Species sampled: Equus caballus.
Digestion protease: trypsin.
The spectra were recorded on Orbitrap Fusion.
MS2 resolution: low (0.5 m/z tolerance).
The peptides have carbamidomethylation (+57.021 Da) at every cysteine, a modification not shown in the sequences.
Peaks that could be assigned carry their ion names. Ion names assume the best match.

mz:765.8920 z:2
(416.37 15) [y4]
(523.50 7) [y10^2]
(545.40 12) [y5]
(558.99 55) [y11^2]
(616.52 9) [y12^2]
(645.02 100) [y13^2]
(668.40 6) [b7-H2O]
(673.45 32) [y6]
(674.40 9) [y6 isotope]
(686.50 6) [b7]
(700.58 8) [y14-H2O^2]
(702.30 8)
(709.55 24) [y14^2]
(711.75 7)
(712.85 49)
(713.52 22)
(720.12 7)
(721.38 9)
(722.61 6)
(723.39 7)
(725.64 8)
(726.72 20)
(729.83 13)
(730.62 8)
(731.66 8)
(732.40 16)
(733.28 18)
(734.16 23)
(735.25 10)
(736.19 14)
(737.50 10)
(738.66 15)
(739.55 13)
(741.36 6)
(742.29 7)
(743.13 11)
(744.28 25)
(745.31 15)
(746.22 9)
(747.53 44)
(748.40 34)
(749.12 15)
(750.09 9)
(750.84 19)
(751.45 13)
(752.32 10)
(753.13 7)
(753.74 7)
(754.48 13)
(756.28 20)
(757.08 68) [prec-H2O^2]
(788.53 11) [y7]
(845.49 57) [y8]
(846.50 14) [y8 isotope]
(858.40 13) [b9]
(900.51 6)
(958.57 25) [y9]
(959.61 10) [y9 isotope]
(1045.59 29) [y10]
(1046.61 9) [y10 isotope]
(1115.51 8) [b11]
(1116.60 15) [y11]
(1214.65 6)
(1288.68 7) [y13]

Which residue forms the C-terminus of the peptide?
Arginine, written R.

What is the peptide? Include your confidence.
LEGDASLGDKEVAAR [near certain]

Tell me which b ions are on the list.
b7, b9 and b11.

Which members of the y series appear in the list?
y4, y5, y6, y7, y8, y9, y10, y11, y12, y13 and y14.